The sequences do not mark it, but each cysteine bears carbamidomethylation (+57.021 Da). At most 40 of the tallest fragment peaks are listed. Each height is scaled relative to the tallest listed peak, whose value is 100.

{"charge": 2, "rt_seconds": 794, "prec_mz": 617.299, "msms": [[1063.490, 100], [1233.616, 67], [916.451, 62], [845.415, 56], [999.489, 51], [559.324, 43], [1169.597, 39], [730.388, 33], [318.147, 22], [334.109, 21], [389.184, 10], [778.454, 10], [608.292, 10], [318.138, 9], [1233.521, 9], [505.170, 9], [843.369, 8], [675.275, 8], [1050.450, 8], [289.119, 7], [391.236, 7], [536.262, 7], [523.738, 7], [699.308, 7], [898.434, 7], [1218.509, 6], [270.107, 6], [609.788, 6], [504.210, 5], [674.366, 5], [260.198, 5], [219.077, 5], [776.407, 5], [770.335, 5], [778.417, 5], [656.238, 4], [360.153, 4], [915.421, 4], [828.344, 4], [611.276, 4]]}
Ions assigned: y2 +LK = 260.198, y3 +M = 391.236, y5 +PA = 559.324, y7 +GN = 730.388, y8 +D = 845.415, y9 +A = 916.451, y10 +M[Oxidation] = 1063.490, b3 +GIM[Oxidation] = 318.147, b4 +A = 389.184, b5 +D = 504.210, b7 +GN = 675.275, b9 +PA = 843.369, y9-H2O = 898.434, y10-CH4SO = 999.489, y10-NH3++ = 523.738, b7-CH4SO = 611.276, prec-H2O++ = 608.292, int(M[Oxidation]A) = 219.077
Peptide call: GIM[Oxidation]ADGNPAMLK
Conf.: secure
Chemical formula: C51H88N14O17S2
Theoretical neutral mass: 1232.5893 Da
From protein: Glycoside hydrolase family 57 (Amuc_1868, B2UN71)
Residues: 164-175
Protein's organism: Akkermansia muciniphila
Precursor neutral mass: 1232.583 Da
Order taken from the database: G1-I2, G6-N7, P8-A9, L11-K12

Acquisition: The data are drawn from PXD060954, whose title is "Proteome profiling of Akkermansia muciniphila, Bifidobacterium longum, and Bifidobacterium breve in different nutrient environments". Derived from Akkermansia muciniphila ATCC BAA-835. Experimental condition: strain: ATCC BAA-835; treatment: monoculture; medium: BHI base medium; material: cell pellet; time: 24 h. Protein digestion was performed with trypsin. These spectra were measured on timsTOF Pro.